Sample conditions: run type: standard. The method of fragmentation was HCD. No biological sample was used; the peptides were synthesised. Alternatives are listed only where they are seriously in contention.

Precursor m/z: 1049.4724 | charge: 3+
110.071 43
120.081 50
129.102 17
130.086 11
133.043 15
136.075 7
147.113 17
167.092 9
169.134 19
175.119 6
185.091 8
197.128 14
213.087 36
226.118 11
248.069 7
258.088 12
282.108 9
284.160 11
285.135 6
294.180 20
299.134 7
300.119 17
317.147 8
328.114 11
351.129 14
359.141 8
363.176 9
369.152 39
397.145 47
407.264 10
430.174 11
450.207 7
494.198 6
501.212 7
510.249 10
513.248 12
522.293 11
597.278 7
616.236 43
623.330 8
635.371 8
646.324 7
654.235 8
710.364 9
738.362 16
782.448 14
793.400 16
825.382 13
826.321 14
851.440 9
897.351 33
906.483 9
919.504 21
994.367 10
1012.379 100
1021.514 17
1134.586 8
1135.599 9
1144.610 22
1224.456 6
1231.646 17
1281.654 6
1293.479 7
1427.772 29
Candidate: DSGHPC(cam)TAADPDSC(cam)FTPVSPQHFIDLFK (prob. 0.99)
Modified residues: carbamidomethylation on C6 and carbamidomethylation on C14
Error: +1.4 ppm
Bonds covered: 17 of 27
Precursor neutral mass: 3145.395 Da
Order taken from the database: D1-H4, T7-A8, P11-D12, S13-T16, P17-V18, P20-Q21
Ion assignments:
110.071 43 H immonium
120.081 50 F immonium
129.102 17 y1-H2O
130.086 11 y1-NH3
133.043 15 C(cam) immonium
136.075 7 ?
147.113 17 y1
167.092 9 ?
169.134 19 internal PV-CO
175.119 6 ?
185.091 8 internal SP
197.128 14 internal PV
213.087 36 internal DP
226.118 11 internal PQ
248.069 7 internal SC(cam)
258.088 12 internal PC(cam)
282.108 9 internal PDS-H2O
284.160 11 internal PVS
285.135 6 internal HF
294.180 20 y2
299.134 7 ?
300.119 17 internal PDS
317.147 8 ?
328.114 11 internal DPD
351.129 14 ?
359.141 8 ?
363.176 9 internal PQH
369.152 39 a4
397.145 47 b4
407.264 10 y3
430.174 11 internal PC(cam)TA
450.207 7 internal SPQH
494.198 6 b5
501.212 7 internal PC(cam)TAA
510.249 10 internal PQHF
513.248 12 internal HFID
522.293 11 y4
597.278 7 ?
616.236 43 internal PC(cam)TAAD
623.330 8 internal PQHFI
635.371 8 y5
646.324 7 ?
654.235 8 b6
710.364 9 ?
738.362 16 ?
782.448 14 y6
793.400 16 ?
825.382 13 ?
826.321 14 b8
851.440 9 ?
897.351 33 b9
906.483 9 ?
919.504 21 y7
994.367 10 b10-H2O
1012.379 100 b10
1021.514 17 ?
1134.586 8 ?
1135.599 9 ?
1144.610 22 y9
1224.456 6 b12
1231.646 17 y10
1281.654 6 ?
1293.479 7 b13-H2O
1427.772 29 y12